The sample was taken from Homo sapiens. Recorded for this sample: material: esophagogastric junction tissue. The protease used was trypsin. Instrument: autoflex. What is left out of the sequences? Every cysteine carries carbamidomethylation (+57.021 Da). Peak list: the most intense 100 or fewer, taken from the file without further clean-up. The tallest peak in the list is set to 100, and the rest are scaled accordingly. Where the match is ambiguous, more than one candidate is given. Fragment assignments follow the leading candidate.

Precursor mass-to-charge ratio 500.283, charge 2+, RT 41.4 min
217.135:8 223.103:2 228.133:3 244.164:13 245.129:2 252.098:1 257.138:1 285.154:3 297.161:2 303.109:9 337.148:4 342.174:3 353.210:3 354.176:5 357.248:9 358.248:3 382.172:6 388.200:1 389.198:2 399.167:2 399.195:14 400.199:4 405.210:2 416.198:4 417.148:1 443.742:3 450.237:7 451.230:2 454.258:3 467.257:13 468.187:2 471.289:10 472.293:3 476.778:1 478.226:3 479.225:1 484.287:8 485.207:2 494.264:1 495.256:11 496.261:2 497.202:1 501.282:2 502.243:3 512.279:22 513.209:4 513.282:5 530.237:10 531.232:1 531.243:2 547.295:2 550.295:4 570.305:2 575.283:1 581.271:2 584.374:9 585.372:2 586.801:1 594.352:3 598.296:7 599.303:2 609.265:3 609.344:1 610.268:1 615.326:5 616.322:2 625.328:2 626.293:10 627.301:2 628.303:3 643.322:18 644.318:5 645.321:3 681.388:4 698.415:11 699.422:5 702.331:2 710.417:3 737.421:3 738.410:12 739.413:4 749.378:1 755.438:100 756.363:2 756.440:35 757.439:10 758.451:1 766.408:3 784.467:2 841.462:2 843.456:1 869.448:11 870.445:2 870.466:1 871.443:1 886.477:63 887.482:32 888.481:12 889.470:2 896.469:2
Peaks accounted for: 244.164 = y2 +PK, 357.248 = y3 +L, 471.289 = y4 +N, 584.374 = y5 +L, 698.415 = y6 +N, 755.438 = y7 +G, 886.477 = y8 +M, 443.742 = y8^2, 245.129 = b2 +IM, 416.198 = b4 +GN, 643.322 = b6 +LN, 681.388 = y6-17, 738.410 = y7-17, 869.448 = y8-17, 399.167 = b4-17, 626.293 = b6-17, 217.135 = a2, 388.200 = a4, 615.326 = a6, 228.133 = internal-NL, 285.154 = internal-GNL, 303.109 = internal-MGN, 342.174 = internal-NLN, 399.195 = internal-GNLN, 358.248 = y3 isotope, 400.199 = internal-GNLN isotope, 472.293 = y4 isotope, 585.372 = y5 isotope, 627.301 = b6-17 isotope, 699.422 = y6 isotope, 739.413 = y7-17 isotope, 756.440 = y7 isotope, 757.439 = y7 2nd isotope, 870.445 = y8-17 isotope, 871.443 = y8-17 2nd isotope, 887.482 = y8 isotope, 888.481 = y8 2nd isotope
Interpretation: IMGNLNLPK
Confidence in the match: confident
Elemental formula: C44H78N12O12S
Theoretical neutral mass: 998.5583 Da
Intensity explained: 68%
Neutral mass: 998.551 Da